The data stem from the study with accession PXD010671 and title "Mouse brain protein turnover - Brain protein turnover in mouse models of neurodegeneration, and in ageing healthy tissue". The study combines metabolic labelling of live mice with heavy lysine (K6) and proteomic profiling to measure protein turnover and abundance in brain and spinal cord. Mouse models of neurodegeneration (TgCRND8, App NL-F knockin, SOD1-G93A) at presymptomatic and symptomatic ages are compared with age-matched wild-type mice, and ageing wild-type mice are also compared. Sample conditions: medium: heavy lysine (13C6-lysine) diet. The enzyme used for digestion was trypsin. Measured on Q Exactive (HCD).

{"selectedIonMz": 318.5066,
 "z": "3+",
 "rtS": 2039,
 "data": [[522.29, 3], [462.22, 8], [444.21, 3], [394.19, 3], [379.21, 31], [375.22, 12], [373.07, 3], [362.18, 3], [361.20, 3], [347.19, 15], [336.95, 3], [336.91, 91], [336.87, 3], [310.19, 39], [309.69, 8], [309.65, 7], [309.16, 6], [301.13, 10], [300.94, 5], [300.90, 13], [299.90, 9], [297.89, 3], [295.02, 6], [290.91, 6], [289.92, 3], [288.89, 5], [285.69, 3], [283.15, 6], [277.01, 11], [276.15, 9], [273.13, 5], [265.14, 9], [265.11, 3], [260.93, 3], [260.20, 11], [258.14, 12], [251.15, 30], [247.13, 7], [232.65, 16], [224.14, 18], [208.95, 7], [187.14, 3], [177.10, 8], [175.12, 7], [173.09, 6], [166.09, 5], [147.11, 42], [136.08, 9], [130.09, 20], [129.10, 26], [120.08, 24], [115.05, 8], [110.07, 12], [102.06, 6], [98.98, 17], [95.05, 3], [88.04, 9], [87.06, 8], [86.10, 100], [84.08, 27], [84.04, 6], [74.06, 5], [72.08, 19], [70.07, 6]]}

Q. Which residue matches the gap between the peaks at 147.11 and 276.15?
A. The distance between the peaks is 129.04, which fits the residue mass of glutamate (E), 129.04.

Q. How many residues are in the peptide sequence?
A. Length: 8 residues.

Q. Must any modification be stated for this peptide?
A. The answer is no.

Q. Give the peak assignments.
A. [(147.11, "y1 +K"), (74.06, "y1^2"), (276.15, "y2 +E"), (347.19, "y3 +A"), (462.22, "y4 +D"), (251.15, "b2 +LH"), (379.21, "b3 +Q"), (129.10, "y1-18"), (130.09, "y1-17"), (258.14, "y2-18"), (444.21, "y4-18"), (361.20, "b3-18"), (362.18, "b3-17"), (84.04, "imm(E-18)"), (84.08, "imm(K-17)"), (86.10, "imm(L/I)"), (88.04, "imm(D)"), (102.06, "imm(E)"), (110.07, "imm(H)")]

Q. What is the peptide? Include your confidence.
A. LHQLDAEK (0.99)

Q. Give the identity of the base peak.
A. The ion imm(L/I) accounts for m/z 86.10: the immonium ion of leucine or isoleucine.